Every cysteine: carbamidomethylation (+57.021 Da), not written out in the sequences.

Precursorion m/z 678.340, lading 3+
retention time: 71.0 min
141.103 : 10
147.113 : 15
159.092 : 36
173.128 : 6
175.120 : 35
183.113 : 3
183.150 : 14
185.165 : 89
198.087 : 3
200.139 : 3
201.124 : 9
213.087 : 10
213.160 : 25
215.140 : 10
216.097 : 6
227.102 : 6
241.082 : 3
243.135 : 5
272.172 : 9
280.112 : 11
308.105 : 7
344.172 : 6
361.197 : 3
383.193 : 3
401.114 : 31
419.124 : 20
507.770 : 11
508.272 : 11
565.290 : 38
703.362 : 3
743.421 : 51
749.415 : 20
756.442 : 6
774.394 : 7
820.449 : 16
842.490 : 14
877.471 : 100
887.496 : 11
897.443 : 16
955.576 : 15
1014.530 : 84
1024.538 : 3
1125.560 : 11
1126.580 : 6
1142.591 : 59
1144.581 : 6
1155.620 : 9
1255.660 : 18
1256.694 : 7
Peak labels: 175.120 y(1) +R, 361.197 y(2) +W, 508.272 y(3) +F, 565.290 y(4) +G, 749.415 y(6) +AI, 820.449 y(7) +A, 877.471 y(8) +G, 1014.530 y(9) +H, 507.770 y(9)^2, 1142.591 y(10) +Q, 213.160 b(2) +VI, 344.172 y(2)-NH3, 1125.560 y(10)-NH3, 185.165 a(2), 215.140 IE-CO internal, 243.135 IE internal, 280.112 CF-CO internal, 308.105 CF internal, 401.114 EEC-H2O internal, 419.124 EEC internal, 159.092 immonium W
Leading candidate: VIEECFIQHGAAIGFWR
P(correct): 99%
Modified residues: only the fixed ones; Formula: C94H137N25O24S; Monoisotopic mass: 2031.9989 Da; Cleavages seen: 10 of 16; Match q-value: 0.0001; Measured neutral mass: 2031.998 Da; Residues the ladder does not order: V1-I2, E3-I7, A12-I13

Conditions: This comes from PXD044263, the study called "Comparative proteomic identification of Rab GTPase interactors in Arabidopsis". The sample was obtained from Arabidopsis thaliana. The sample: strain: Col-0; material: roots; treatment: naphthyl acetic acid; dose: 5 µM; time: 3 days after treatment (17 days growth); medium: 0.3x Murashige and Skoog, 1% sucrose, liquid; extract: anti-GFP co-immunoprecipitation of crosslinked microsomes. Protein digestion was performed with trypsin. Acquisition was done on Q Exactive.